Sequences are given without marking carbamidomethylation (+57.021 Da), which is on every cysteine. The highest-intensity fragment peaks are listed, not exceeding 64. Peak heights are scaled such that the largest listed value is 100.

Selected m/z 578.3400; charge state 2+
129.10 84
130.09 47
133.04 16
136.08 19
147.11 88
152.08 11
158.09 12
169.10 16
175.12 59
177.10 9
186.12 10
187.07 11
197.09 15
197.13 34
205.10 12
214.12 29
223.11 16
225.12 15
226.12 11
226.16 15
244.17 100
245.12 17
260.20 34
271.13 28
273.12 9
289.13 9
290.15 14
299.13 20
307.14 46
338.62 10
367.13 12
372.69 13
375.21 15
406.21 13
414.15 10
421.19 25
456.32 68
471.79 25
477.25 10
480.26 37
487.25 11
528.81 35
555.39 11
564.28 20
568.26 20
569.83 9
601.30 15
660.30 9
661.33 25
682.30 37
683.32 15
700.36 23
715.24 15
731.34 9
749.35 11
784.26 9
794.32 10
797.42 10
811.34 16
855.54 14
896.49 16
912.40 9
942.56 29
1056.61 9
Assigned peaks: y1-H2O at 129.10, y1-NH3 at 130.09, y1 at 147.11, a2 at 186.12, b2-NH3 at 197.09, b2 at 214.12, y2 at 260.20, y4 at 456.32, y9++ at 471.79, y10++ at 528.81, y5 at 555.39, b6 at 601.30, b7 at 700.36, b8 at 797.42, b9 at 896.49, y9 at 942.56, y10 at 1056.61
Proposed peptides:
1. VNSGDKVPVLK | 0.99
PTMs: none
Molecular formula: C51H90N14O16
Explained intensity: 38%
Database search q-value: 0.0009
Termini: one end was not made by the enzyme

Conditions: The sample was obtained from Bombyx mori. Sample conditions: material: whole animal; time: pupa, day 3 post-pupation; stage: pupa. Proteolysis: trypsin. Spectra from Orbitrap Exploris 480, fragmentation method HCD.